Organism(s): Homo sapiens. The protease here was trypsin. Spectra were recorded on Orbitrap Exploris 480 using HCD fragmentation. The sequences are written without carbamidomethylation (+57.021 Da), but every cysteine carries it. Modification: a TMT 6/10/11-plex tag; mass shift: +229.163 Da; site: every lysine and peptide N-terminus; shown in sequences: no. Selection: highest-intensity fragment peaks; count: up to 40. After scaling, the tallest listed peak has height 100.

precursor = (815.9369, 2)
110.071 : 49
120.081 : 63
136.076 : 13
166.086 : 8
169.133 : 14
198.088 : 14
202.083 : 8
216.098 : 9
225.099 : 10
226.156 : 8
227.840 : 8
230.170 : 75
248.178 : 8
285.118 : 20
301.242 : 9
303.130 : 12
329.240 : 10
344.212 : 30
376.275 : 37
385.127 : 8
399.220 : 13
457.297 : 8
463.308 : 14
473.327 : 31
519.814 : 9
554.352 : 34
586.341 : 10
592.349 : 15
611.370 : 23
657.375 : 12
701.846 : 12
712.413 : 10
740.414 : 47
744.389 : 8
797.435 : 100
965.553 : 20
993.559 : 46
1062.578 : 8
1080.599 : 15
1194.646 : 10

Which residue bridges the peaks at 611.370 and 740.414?
A difference of 129.044 is observed; it matches glutamate (E), residue mass 129.043.

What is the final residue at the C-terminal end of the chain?
Phenylalanine, i.e. F.

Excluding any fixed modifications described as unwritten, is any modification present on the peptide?
No, none.

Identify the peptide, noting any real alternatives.
NPLGEGPVSNTVAF
ID confidence: 0.99

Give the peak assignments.
166.086 y(1) +F; 344.212 b(1) +N; 554.352 b(3) +PL; 611.370 b(4) +G; 740.414 b(5) +E; 797.435 b(6) +G; 993.559 b(8) +PV; 1080.599 b(9) +S; 1194.646 b(10) +N; 1062.578 b(9)-H2O; 198.088 NT-H2O internal; 202.083 SN internal; 216.098 NT internal; 285.118 SNT-H2O internal; 303.130 SNT internal; 120.081 imm. F; 230.170 intact tag